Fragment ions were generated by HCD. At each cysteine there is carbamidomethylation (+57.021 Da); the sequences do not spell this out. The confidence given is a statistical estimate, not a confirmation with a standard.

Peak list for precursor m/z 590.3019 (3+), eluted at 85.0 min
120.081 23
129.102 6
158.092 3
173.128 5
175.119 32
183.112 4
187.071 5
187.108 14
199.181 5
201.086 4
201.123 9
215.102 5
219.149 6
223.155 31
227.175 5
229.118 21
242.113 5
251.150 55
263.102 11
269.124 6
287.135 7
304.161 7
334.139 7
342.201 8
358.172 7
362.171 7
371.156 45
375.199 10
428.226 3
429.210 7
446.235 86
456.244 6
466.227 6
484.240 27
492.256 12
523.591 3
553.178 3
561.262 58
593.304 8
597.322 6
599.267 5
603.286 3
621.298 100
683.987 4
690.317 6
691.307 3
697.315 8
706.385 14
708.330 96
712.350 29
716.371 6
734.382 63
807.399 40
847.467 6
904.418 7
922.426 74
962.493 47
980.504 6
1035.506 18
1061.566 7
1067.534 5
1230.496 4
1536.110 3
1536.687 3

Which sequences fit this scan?
HLPSGEILDVFDAAER
Match probability: 99%

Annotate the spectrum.
175.119 [y1 +R], 304.161 [y2 +E], 375.199 [y3 +A], 446.235 [y4 +A], 561.262 [y5 +D], 708.330 [y6 +F], 807.399 [y7 +V], 922.426 [y8 +D], 1035.506 [y9 +L], 251.150 [b2 +HL], 492.256 [b5 +PSG], 621.298 [b6 +E], 734.382 [b7 +I], 847.467 [b8 +L], 962.493 [b9 +D], 1061.566 [b10 +V], 158.092 [y1-NH3], 287.135 [y2-NH3], 358.172 [y3-NH3], 428.226 [y4-H2O], 429.210 [y4-NH3], 690.317 [y6-H2O], 691.307 [y6-NH3], 904.418 [y8-H2O], 603.286 [b6-H2O], 716.371 [b7-H2O], 223.155 [a2], 593.304 [a6], 706.385 [a7], 187.071 [int. GE], 187.108 [int. DV-CO], 199.181 [int. IL-CO], 201.086 [int. AE], 201.123 [int. LD-CO], 215.102 [int. DV], 227.175 [int. IL], 229.118 [int. LD], 242.113 [int. PSG], 263.102 [int. FD], 334.139 [int. FDA], 342.201 [int. ILD], 362.171 [int. DVF], 371.156 [int. PSGE], 484.240 [int. PSGEI], 597.322 [int. PSGEIL], 120.081 [Imm-F]

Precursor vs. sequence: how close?
The calculated m/z is 590.3003, so the error is +2.7 ppm.

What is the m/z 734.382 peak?
m/z 734.382, ion b7, the first 7 residues (HLPSGEI), charge 1+.

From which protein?
Cytoplasmic aconitate hydratase (ACO1, P21399), residues 743 to 758.

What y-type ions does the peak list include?
y1, y2, y3, y4, y5, y6, y7, y8 and y9.